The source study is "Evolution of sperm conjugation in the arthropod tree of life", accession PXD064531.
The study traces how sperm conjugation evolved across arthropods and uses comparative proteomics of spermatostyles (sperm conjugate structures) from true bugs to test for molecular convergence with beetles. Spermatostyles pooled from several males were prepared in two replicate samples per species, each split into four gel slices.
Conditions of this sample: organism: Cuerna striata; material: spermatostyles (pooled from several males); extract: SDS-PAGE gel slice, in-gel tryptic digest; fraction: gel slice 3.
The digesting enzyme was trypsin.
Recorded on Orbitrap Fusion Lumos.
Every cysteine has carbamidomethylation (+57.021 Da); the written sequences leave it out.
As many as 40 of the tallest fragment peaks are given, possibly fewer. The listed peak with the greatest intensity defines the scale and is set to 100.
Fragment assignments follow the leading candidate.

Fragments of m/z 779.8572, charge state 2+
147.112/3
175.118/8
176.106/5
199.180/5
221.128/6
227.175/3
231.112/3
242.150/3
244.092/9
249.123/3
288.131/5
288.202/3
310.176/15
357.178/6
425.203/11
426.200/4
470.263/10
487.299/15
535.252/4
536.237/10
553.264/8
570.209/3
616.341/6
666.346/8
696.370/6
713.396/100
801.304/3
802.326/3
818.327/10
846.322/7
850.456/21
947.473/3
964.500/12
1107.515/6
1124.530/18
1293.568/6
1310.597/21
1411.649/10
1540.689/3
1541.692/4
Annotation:
y6: 713.396
y11: 1310.597
y7: 850.456
y9: 1124.530
y4: 487.299
y8: 964.500
a7: 818.327
y12: 1411.649
y1: 175.118
b7: 846.322
y6-17: 696.370
a2: 221.128
y9-17: 1107.515
y5: 616.341
y11-17: 1293.568
b3-18: 288.131
int(PEAQ): 426.200
b2: 249.123
b2-18: 231.112
int(QI): 242.150
y8-17: 947.473
y2: 288.202
What it could be:
1. FTGECNHPEAQIR | near certain
Elemental formula: C65H99N21O22S; Monoisotopic mass: 1557.6994 Da; Mass error: +0.3 ppm; Backbone bonds with an ion: 10 of 12; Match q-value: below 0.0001; Precursor neutral mass: 1557.700 Da